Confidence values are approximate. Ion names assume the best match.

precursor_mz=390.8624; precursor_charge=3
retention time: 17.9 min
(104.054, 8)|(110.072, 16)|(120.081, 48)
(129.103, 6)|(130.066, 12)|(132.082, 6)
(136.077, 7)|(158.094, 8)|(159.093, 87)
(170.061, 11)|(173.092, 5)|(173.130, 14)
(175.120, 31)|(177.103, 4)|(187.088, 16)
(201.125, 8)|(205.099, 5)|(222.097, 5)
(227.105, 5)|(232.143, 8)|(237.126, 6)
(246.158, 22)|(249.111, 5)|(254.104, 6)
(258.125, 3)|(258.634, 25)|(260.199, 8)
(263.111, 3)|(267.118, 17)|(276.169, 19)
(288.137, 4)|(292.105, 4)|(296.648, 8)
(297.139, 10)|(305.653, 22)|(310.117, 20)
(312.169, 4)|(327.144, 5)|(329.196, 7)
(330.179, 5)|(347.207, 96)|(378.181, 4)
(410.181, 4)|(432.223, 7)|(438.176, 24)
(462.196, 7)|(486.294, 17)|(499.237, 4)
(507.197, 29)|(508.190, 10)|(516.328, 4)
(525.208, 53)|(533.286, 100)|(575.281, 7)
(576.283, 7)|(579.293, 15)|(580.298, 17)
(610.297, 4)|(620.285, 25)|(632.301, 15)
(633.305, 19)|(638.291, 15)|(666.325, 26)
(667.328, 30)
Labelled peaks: 175.120 is y1 | 276.169 is y2 | 347.207 is y3 | 533.286 is y4 | 310.117 is b3 | 438.176 is b4 | 525.208 is b5 | 263.111 is b5 2+ | 638.291 is b6 | 158.094 is y1-NH3 | 329.196 is y3-H2O | 330.179 is y3-NH3 | 258.634 is y4-NH3 2+ | 292.105 is b3-H2O | 507.197 is b5-H2O | 254.104 is b5-H2O 2+ | 620.285 is b6-H2O | 410.181 is a4 | 610.297 is a6 | 173.092 is internal AT | 173.130 is internal SL-CO | 201.125 is internal SL | 258.125 is internal WA | 110.072 is imm(H) | 159.093 is imm(W)
Best match: DGHQSLWATR
Probability: 0.99
Modifications: none
Molecular formula: C50H75N17O16
Theoretical neutral mass: 1169.5578 Da
Precursor mass error: +6.5 ppm
Explained intensity: 58%
Bond coverage: 7 of 9
Stretches of unproven order: D1-H3

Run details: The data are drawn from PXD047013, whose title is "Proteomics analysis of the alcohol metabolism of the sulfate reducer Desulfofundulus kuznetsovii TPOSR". Sample organism: Desulfofundulus sp. TPOSR. The sample: strain: TPOSR (DSM 110707); genome: GCF_011393055.1; material: cells; treatment: methanol (20 mM) as electron donor; time: mid-exponential phase. Proteolysis was carried out with trypsin. Mass spectrometer Orbitrap Exploris 480, fragmentation HCD.